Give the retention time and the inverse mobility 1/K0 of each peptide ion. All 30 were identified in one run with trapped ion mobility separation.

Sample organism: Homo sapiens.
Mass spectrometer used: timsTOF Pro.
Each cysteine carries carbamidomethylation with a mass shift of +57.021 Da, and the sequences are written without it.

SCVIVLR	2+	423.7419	38.0	0.801
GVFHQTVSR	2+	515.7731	19.0	0.860
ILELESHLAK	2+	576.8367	42.6	0.926
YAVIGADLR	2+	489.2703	47.1	0.856
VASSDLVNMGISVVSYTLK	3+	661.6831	100.7	0.934
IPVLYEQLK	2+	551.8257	57.8	0.908
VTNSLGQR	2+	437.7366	12.5	0.775
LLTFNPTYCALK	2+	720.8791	67.1	1.004
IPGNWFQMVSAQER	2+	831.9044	75.7	1.084
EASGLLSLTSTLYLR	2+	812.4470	90.7	1.084
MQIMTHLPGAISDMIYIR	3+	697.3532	87.7	0.888
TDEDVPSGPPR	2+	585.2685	28.7	0.867
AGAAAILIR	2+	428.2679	42.0	0.790
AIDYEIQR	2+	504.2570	35.8	0.836
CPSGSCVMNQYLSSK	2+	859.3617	46.6	1.073
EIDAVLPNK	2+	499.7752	40.6	0.837
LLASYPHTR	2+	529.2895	26.7	0.895
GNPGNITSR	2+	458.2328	15.0	0.795
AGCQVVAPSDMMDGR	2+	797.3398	46.9	1.011
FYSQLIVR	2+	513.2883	51.4	0.867
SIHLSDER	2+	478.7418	18.4	0.842
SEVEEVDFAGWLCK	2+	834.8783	80.0	1.055
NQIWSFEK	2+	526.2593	50.5	0.855
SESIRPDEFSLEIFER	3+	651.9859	78.9	0.855
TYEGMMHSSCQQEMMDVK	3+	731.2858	44.6	0.898
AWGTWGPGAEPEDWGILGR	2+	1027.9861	89.6	1.154
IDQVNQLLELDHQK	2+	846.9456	58.3	1.124
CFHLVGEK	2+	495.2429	28.4	0.847
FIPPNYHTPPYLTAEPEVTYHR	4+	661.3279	60.8	0.950
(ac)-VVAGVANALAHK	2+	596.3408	56.5	0.967